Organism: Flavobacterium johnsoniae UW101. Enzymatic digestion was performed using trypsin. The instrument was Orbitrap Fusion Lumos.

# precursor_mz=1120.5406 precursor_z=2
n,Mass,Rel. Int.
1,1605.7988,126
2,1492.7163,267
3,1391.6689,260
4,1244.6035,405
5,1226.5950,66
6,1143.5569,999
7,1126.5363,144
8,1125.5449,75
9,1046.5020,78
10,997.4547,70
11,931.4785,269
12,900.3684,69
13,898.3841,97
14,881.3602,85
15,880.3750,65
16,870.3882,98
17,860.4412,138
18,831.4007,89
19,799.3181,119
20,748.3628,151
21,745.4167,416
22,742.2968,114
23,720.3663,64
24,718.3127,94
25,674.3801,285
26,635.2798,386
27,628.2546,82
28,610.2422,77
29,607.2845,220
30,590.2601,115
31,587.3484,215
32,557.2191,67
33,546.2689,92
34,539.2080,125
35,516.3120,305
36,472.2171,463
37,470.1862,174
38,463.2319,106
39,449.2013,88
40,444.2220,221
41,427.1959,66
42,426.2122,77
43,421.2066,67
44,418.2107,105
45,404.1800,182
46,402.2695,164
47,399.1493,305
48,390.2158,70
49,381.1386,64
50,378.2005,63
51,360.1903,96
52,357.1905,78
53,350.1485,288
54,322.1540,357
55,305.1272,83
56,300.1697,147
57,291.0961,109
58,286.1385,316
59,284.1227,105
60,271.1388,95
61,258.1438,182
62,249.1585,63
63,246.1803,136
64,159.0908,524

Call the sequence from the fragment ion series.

The neutral mass calculated from the precursor m/z 1120.5406 and charge 2+ is 2239.067 Da.

With water plus a proton (19.018) as the starting point, the y ladder from the C-terminus reads:
y2 246.1803: +227.1625 = a gap (could be K + V, in either order)
y(n) 402.2695: +156.0892 = a gap (could be R, or G + V, in either order)
y(n) 516.3120: +114.0425 = N
y(n) 587.3484: +71.0364 = A
y(n) 674.3801: +87.0317 = S
y(n) 745.4167: +71.0366 = A
y(n) 860.4412: +115.0245 = D
y(n) 931.4785: +71.0373 = A
y(n) 1046.5020: +115.0235 = D
y(n) 1143.5569: +97.0549 = P
y(n) 1244.6035: +101.0466 = T
y(n) 1391.6689: +147.0654 = F
y(n) 1492.7163: +101.0474 = T
y(n) 1605.7988: +113.0825 = L/I
Delta mass, final y ion to intact peptide (MH+): 634.28 = a gap, left open

The b ions, taken from the N-terminus, build up from a proton (1.007):
b(n) 286.1385: +285.1312 = a gap (could be E + R, or V + W, in either order)
b(n) 472.2171: +186.0786 = W
b(n) 635.2798: +163.0627 = Y
b(n) 748.3628: +113.0830 = L/I

Together the steps give {285.1312}WYLTFTPDADASAN{156.0892}{227.1625}, with each open stretch written as its mass. Each L may be isoleucine.

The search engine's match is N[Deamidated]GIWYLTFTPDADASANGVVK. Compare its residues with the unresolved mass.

The gap of 285.1312 is N[Deamidated]GI, calculated 285.132.
The gap of 156.0892 is GV, calculated 156.090.
The gap of 227.1625 is VK, calculated 227.163.
Its calculated mass is 2239.080 Da, and the precursor gives 2239.067.

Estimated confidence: very high, 98%
Peak assignments: 246.1803: y2; 402.2695: y4; 516.3120: y5; 587.3484: y6; 674.3801: y7; 745.4167: y8; 860.4412: y9; 931.4785: y10; 1046.5020: y11; 1143.5569: y12; 1244.6035: y13; 1391.6689: y14; 1492.7163: y15; 1605.7988: y16; 286.1385: b3; 472.2171: b4; 635.2798: b5; 748.3628: b6; 1125.5449: y12-H2O; 1126.5363: y12-NH3; 1226.5950: y13-H2O; 831.4007: b7-H2O; 258.1438: a3; 444.2220: a4; 607.2845: a5; 720.3663: a6; 271.1388: int. NGV; 284.1227: int. PDA; 300.1697: int. IW; 322.1540: int. WY-CO; 350.1485: int. WY; 357.1905: int. GIW; 360.1903: int. YLT-H2O; 378.2005: int. YLT; 399.1493: int. PDAD; 463.2319: int. IWY; 470.1862: int. PDADA; 557.2191: int. PDADAS; 159.0908: immonium W